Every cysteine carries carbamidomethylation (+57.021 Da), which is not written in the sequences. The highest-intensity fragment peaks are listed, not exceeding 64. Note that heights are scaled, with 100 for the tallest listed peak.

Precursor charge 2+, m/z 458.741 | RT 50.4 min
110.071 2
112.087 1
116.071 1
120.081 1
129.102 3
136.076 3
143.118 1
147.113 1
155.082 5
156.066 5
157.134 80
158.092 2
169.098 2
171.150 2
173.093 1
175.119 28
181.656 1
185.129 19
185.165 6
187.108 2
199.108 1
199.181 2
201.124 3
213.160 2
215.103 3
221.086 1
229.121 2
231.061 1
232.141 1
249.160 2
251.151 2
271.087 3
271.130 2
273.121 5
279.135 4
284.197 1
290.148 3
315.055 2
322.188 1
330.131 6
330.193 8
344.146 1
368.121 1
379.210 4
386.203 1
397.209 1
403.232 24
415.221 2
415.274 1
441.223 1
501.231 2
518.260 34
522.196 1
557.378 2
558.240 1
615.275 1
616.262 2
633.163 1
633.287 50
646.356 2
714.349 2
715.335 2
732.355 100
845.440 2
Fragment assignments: y6 (732.36) | a2 (157.13) | y5 (633.29) | y4 (518.26) | y1 (175.12) | y3 (403.23) | b2 (185.13) | internal VDD (330.13) | internal IV-CO (185.17) | y2-NH3 (273.12) | internal DI-CO (201.12) | internal VD (215.10) | y2 (290.15) | internal DI (229.12) | y5-NH3 (616.26) | y1-NH3 (158.09) | internal VD-CO (187.11) | y6-NH3 (715.34) | y4-NH3 (501.23) | y7 (845.44) | y6-H2O (714.35) | internal IV (213.16) | internal DDI (344.15) | y3-NH3 (386.20) | imm(R-NH3) (112.09) | y5-H2O (615.28) | internal DD (231.06) | b3 (284.20)
Best candidate: AIVDDIDR, probability 99%
Mods: none
Formula: C38H65N11O15
Intensity explained: 84%
Bonds covered: 7 of 7
Protein: Conserved protein (Rv2183c, O53517)

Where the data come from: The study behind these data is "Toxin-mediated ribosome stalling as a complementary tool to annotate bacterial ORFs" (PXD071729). The sample is from Mycobacterium tuberculosis H37Rv. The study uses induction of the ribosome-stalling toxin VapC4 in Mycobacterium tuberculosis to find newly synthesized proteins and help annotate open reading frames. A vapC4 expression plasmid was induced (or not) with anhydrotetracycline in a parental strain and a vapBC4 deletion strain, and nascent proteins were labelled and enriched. The protease used was trypsin. Instrument | Orbitrap Eclipse.